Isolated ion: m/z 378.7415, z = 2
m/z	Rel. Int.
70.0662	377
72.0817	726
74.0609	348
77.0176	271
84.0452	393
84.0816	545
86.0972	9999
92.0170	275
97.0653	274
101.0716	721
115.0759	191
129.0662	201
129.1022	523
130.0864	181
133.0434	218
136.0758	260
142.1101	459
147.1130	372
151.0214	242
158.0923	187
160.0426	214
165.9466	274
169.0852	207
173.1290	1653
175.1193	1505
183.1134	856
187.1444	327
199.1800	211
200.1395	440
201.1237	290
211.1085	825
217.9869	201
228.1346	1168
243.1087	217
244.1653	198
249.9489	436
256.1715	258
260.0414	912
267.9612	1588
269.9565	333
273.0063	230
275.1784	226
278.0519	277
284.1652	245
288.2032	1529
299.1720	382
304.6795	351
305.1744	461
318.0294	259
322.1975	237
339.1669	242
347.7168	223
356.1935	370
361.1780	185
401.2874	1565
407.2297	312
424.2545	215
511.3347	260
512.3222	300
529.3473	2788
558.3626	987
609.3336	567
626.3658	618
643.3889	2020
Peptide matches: {"AGLNIIR": "30%", "VAANLLR": "10%"}
Annotation (first sequence): [(86.0972, "Imm-L/I"), (101.0716, "a2+"), (129.0662, "b2+"), (158.0923, "y1-NH3+"), (175.1193, "y1+"), (288.2032, "y2+"), (339.1669, "b4-NH3+"), (356.1935, "b4+"), (401.2874, "y3+")]

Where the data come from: Taxon: Saccharomyces cerevisiae. Sample details: treatment: anti-FLAG pull-down (bait Xrn1-FLAG); extract: SDS-PAGE in-gel tryptic digest. The peptides come from proteins digested with trypsin. Instrument: Q Exactive; fragmentation: HCD.